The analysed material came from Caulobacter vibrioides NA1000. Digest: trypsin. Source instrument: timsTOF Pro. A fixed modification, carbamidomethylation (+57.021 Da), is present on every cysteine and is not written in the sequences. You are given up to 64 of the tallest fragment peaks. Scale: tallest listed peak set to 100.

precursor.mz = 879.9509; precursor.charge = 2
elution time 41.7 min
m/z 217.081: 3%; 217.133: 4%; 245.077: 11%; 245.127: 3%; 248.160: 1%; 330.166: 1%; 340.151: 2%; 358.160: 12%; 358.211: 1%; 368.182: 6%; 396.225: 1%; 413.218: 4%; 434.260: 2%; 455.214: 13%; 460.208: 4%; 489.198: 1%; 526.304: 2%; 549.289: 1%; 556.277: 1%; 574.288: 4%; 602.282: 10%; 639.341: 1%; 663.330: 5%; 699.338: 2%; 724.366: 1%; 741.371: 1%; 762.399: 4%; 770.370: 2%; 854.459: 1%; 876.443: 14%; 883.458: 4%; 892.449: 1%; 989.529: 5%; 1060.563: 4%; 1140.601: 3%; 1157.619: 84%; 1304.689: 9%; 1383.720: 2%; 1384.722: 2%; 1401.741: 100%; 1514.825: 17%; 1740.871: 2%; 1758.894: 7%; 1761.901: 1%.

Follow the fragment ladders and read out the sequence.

The precursor m/z of 879.9509 at charge 2+ translates to a neutral mass of 1757.887 Da.

Stepping through the y ions from the C-terminus, beginning from water plus a proton (19.018):
y2 248.160: +229.142 = a gap that may be K + T (this step gives no order)
y4 434.260: +186.100 = a gap that may be S + V (this step gives no order)
y5 549.289: +115.029 = D
y6 663.330: +114.041 = N
y7 762.399: +99.069 = V
y8 876.443: +114.044 = N
y9 989.529: +113.086 = L/I
y10 1060.563: +71.034 = A
y11 1157.619: +97.056 = P
y12 1304.689: +147.070 = F
y13 1401.741: +97.052 = P
y14 1514.825: +113.084 = L/I
Mass difference, last y ion to MH+: 244.07 = a gap that may be D + E, or M(+15.99) + P (this step gives no order)

b ions, from the N-terminus, starting at a proton (1.007):
b2 245.077: +244.070 = a gap that may be D + E, or M(+15.99) + P (this step gives no order)
b3 358.160: +113.083 = L/I
b4 455.214: +97.054 = P
b5 602.282: +147.068 = F
b6 699.338: +97.056 = P
b7 770.370: +71.032 = A
b8 883.458: +113.088 = L/I

The steps fix <gap 244.070>LPFPALNVND<gap 186.100><gap 229.142>, where a mass stands for residues that they leave open. L is written for L/I.

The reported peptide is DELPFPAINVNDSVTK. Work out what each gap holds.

- DE: calculated 244.070, observed 244.070
- SV: calculated 186.100, observed 186.100
- TK: calculated 229.143, observed 229.142
Its calculated mass is 1757.884 Da, and the precursor gives 1757.887.

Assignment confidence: 99%
Peak labels: 217.08 a2, 217.13 internal PF-CO, 245.08 b2, 245.13 internal PF, 248.16 y2, 330.17 a3, 340.15 b3-H2O, 358.16 b3, 358.21 internal LPF, 396.23 internal PAIN, 413.22 internal PFPA, 434.26 y4, 455.21 b4, 526.30 internal PFPAI, 549.29 y5, 574.29 a5, 602.28 b5, 663.33 y6, 699.34 b6, 762.40 y7, 770.37 b7, 876.44 y8, 883.46 b8, 989.53 y9, 1060.56 y10, 1140.60 y11-NH3, 1157.62 y11, 1304.69 y12, 1383.72 y13-H2O, 1384.72 y13-NH3, 1401.74 y13, 1514.83 y14, 1758.89 precursor